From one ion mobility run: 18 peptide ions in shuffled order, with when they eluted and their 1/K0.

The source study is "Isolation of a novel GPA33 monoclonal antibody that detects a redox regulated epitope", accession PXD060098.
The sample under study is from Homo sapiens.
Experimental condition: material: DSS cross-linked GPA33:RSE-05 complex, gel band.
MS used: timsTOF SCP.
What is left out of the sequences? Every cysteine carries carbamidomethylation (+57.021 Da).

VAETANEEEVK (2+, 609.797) RT 17.8 min; 1/K0 = 0.878
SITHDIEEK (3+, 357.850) RT 20.5 min; 1/K0 = 0.720
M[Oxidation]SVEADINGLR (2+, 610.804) RT 37.5 min; 1/K0 = 0.904
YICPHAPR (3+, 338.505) RT 21.8 min; 1/K0 = 0.720
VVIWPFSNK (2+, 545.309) RT 61.1 min; 1/K0 = 0.876
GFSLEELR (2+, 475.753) RT 47.8 min; 1/K0 = 0.830
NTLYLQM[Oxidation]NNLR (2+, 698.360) RT 40.3 min; 1/K0 = 0.987
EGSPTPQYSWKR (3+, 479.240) RT 28.5 min; 1/K0 = 0.804
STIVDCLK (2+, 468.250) RT 35.4 min; 1/K0 = 0.811
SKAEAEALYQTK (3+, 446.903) RT 23.2 min; 1/K0 = 0.790
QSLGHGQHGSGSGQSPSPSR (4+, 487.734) RT 12.8 min; 1/K0 = 0.776
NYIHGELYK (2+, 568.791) RT 27.8 min; 1/K0 = 0.930
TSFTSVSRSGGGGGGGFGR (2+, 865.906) RT 34.2 min; 1/K0 = 1.058
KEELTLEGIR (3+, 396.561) RT 37.5 min; 1/K0 = 0.722
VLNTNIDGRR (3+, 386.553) RT 23.1 min; 1/K0 = 0.717
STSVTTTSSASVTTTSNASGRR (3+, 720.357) RT 22.2 min; 1/K0 = 0.958
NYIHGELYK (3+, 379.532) RT 28.2 min; 1/K0 = 0.765
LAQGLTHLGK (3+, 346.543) RT 28.8 min; 1/K0 = 0.709